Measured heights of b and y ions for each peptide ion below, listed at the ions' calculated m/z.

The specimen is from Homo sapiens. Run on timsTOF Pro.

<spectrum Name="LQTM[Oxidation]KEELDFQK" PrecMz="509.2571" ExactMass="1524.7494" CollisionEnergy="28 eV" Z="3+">
<mz_values>343.198 422.240 518.769 537.267 592.287 626.300 642.811 650.351 690.329 706.840 779.393 876.413 908.436 1036.531 1104.524 1183.566</mz_values>
<intensity_values>40 55 89 100 46 37 68 56 43 79 37 27 44 38 23 43</intensity_values>
<ion>"b3" "y3" "y8²⁺" "y4" "y9²⁺" "b10²⁺" "y10²⁺" "y5" "b11²⁺" "y11²⁺" "y6" "b7" "y7" "y8" "b9" "y9"</ion>
</spectrum>

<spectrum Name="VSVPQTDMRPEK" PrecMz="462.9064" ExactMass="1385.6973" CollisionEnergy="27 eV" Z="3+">
<mz_values>373.208 502.745 529.309 551.271 660.350 775.377 858.403 876.424 1004.483 1101.536</mz_values>
<intensity_values>73 100 12 88 21 53 85 39 41 69</intensity_values>
<ion>"y3" "y8²⁺" "y4" "y9²⁺" "y5" "y6" "b8" "y7" "y8" "y9"</ion>
</spectrum>

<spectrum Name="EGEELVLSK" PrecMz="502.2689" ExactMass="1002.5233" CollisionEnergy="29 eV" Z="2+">
<mz_values>347.229 445.157 446.297 559.381 688.424 817.467 874.488</mz_values>
<intensity_values>73 43 100 66 68 90 39</intensity_values>
<ion>"y3" "b4" "y4" "y5" "y6" "y7" "y8"</ion>
</spectrum>

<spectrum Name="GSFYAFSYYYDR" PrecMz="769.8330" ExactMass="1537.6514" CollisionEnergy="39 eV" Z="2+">
<mz_values>290.146 453.209 455.193 526.230 616.273 673.298 760.330 779.336 866.368 1013.436 1084.473 1086.457 1247.537 1249.520 1394.605</mz_values>
<intensity_values>27 35 22 28 43 18 13 40 91 100 78 18 19 21 22</intensity_values>
<ion>"y2" "y3" "b4" "b5" "y4" "b6" "b7" "y5" "y6" "y7" "y8" "b9" "y9" "b10" "y10"</ion>
</spectrum>

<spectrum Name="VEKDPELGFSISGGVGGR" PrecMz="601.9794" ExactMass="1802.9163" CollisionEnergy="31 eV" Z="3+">
<mz_values>349.671 406.213 445.252 472.240 502.273 589.305 702.389 788.410 789.421 811.420 868.441 936.490 993.511 1102.542 1106.595</mz_values>
<intensity_values>62 60 38 25 29 100 27 38 51 25 26 26 31 22 38</intensity_values>
<ion>"b6²⁺" "b7²⁺" "y5" "b4" "y6" "y7" "y8" "y16²⁺" "y9" "b7" "b8" "y10" "y11" "b10" "y12"</ion>
</spectrum>

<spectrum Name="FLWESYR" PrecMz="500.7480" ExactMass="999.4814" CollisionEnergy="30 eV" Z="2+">
<mz_values>338.182 425.214 554.257 576.282 740.336 853.420</mz_values>
<intensity_values>30 29 73 10 100 46</intensity_values>
<ion>"y2" "y3" "y4" "b4" "y5" "y6"</ion>
</spectrum>

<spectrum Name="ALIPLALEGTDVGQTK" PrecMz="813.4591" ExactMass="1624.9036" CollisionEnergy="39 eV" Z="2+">
<mz_values>248.160 395.265 433.241 508.349 532.309 579.386 647.336 692.471 748.384 805.405 821.513 878.535 934.448 1047.532 1118.569 1231.653 1328.706</mz_values>
<intensity_values>66 63 30 21 100 34 61 17 36 60 43 52 40 50 33 39 31</intensity_values>
<ion>"y2" "b4" "y4" "b5" "y5" "b6" "y6" "b7" "y7" "y8" "b8" "b9" "y9" "y10" "y11" "y12" "y13"</ion>
</spectrum>

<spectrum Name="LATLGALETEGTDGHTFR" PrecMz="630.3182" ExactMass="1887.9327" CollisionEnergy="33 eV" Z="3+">
<mz_values>286.176 322.187 399.260 417.199 423.235 445.709 456.282 510.231 527.319 560.294 560.755 617.315 625.276 640.403 681.818 717.336 732.342 745.847 802.389 833.390 852.913 888.432 890.411 1019.454 1120.502 1249.544 1362.628 1490.687</mz_values>
<intensity_values>19 30 24 31 18 29 17 23 22 19 22 100 49 11 50 34 42 35 27 34 62 11 72 26 20 17 14 9</intensity_values>
<ion>"b3" "y2" "b4" "y7²⁺" "y3" "y8²⁺" "b5" "y9²⁺" "b6" "y4" "y10²⁺" "y5" "y11²⁺" "b7" "y12²⁺" "y13²⁺" "y6" "y14²⁺" "y15²⁺" "y7" "y16²⁺" "y17²⁺" "y8" "y9" "y10" "y11" "y12" "y14"</ion>
</spectrum>